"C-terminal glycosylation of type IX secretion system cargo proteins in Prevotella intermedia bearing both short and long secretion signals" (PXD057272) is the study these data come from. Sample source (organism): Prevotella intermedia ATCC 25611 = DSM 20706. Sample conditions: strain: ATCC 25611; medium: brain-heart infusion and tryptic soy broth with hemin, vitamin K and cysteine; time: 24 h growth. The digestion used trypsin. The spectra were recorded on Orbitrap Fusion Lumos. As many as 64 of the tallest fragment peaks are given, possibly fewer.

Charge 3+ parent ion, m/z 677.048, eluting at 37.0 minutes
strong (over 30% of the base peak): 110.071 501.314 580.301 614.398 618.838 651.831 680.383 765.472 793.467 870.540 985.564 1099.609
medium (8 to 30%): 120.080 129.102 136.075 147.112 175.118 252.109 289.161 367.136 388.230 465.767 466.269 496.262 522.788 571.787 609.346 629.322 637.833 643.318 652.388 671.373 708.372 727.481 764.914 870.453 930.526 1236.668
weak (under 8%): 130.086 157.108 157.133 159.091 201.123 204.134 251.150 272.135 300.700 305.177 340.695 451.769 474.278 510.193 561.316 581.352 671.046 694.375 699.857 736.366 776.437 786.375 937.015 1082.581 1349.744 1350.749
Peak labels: 793.467 b8+; 1099.609 y10+; 110.071 immonium H; 680.383 b7+; 580.301 b11++; 765.472 a8+; 985.564 y9+; 651.831 b12++; 614.398 y6+; 501.314 y5+; 618.838 y11++; 870.540 y8+; 727.481 y7+; 1236.668 y11+; 708.372 b13++; 609.346 b6+; 175.118 y1+; 671.373 precursor-NH3+++; 522.788 b10++; 388.230 y4+; 289.161 y3+; 496.262 b5+; 466.269 b9++ iso1; 465.767 b9++; 252.109 int(HN); 764.914 b14++; 643.318 b12-NH3++; 930.526 b9+; 367.136 int(HND); 652.388 a7+; 571.787 b11-NH3++; 157.108 y1-H2O+; 340.695 b7++; 937.015 y18++; 1082.581 y10-NH3+; 776.437 b8-NH3+; 510.193 int(HNDE[+14.0157]); 1350.749 y12+ iso1; 699.857 b13-NH3++; 305.177 b6++; 671.046 precursor-H2O+++; 251.150 int(IH); 1349.744 y12+; 272.135 y3-NH3+; 581.352 a6+
Proposed sequence: RPAGNIAIHNDE[+14.0157]LILVGGR
Confidence: fairly confident, 90%
Calculated monoisotopic mass: 2028.1229 Da; Bond coverage: 14 of 18